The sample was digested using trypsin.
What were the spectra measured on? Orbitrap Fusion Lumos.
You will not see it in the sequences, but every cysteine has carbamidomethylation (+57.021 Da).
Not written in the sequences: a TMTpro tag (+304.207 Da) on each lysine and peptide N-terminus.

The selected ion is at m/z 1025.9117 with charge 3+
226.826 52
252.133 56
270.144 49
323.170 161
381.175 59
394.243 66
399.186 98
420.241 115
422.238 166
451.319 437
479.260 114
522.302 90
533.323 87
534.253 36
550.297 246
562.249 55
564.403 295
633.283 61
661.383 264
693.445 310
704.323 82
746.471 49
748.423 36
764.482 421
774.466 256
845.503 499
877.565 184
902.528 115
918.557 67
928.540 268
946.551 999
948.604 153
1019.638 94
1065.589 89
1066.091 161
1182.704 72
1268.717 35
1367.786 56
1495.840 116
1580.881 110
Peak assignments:
* 946.551 = b6
* 845.503 = b5
* 451.319 = y1
* 764.482 = y4
* 693.445 = y3
* 564.403 = y2
* 928.540 = b6-H2O
* 661.383 = b3
* 774.466 = b4
* 550.297 = PPQVGA internal
* 877.565 = y5
* 422.238 = PPQV internal
* 323.170 = PPQ internal
* 1066.091 = y18++ isotope
* 948.604 = y6
* 1495.840 = b12
* 420.241 = b1
* 479.260 = PPQVG internal
* 1580.881 = y12
* 399.186 = PATE internal
* 1019.638 = y7
* 1065.589 = y18++
* 533.323 = b2
* 1182.704 = y8
* 918.557 = a6
* 633.283 = PATEYA internal
* 252.133 = ATP-H2O internal
* 1367.786 = b10
* 562.249 = PATEY internal
* 270.144 = ATP internal
* 746.471 = y4-H2O
* 1268.717 = b9
ID: DIQLATPPQVGAPATEYAALAELK, secure, 99%
Elemental formula: C127[13C]14H229N29[15N]4O42; Calculated monoisotopic mass: 3074.7149 Da; Intensity explained: 92%; Bonds covered: 17 of 23; Stretches of unproven order: P7-Q9, G11-A12, P13-E16